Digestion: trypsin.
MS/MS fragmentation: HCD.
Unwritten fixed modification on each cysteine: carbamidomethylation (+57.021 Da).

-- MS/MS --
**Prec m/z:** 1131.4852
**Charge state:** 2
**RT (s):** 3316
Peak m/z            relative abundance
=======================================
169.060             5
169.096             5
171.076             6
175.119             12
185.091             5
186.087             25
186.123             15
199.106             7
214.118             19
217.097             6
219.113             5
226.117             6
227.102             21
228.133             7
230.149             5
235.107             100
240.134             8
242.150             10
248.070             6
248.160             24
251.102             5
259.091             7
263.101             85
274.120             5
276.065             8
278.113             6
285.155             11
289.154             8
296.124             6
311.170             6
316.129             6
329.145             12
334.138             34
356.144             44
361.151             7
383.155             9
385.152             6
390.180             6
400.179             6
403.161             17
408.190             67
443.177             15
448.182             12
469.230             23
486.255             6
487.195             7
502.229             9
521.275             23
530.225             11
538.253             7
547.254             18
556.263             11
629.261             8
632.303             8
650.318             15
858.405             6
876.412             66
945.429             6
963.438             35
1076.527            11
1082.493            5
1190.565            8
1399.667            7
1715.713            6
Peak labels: y2+ = 248.160, y3+ = 408.190, y4+ = 521.275, y5+ = 650.318, y7+ = 876.412, y8+ = 963.438, y9+ = 1076.527, y10+ = 1190.565, y14+ = 1715.713, b2+ = 263.101, b3+ = 334.138, b4+ = 448.182, b5+ = 547.254, y2-H2O+ = 230.149, y3-H2O+ = 390.180, y5-H2O+ = 632.303, y7-H2O+ = 858.405, y8-H2O+ = 945.429, b3-H2O+ = 316.129, b5-NH3+ = 530.225, a2+ = 235.107, internal SP = 185.091, internal AN = 186.087, internal NV-CO = 186.123, internal PE-CO = 199.106, internal NV = 214.118, internal FA = 219.113, internal PE = 227.102, internal NL = 228.133, internal CS = 248.070, internal SY = 251.102, internal EE = 259.091, internal LC = 274.120, internal DC = 276.065, internal YN = 278.113, internal ANV = 285.155, internal NVD = 329.145, internal PEE = 356.144, internal ELC-H2O = 385.152, internal ANVD = 400.179, internal ELC = 403.161, internal SPEE = 443.177, internal PEEL = 469.230, internal PEELC = 629.261
Interpretation: DFANVDCSYNLSPEELCTK, near certain, 99%
Modified residues: only the fixed ones
Formula: C95H144N24O36S2
Theoretical neutral mass: 2260.9616 Da
Neutral mass: 2260.956 Da
Residues the ladder does not order: D1-F2, D6-Y9, P13-E14, T18-K19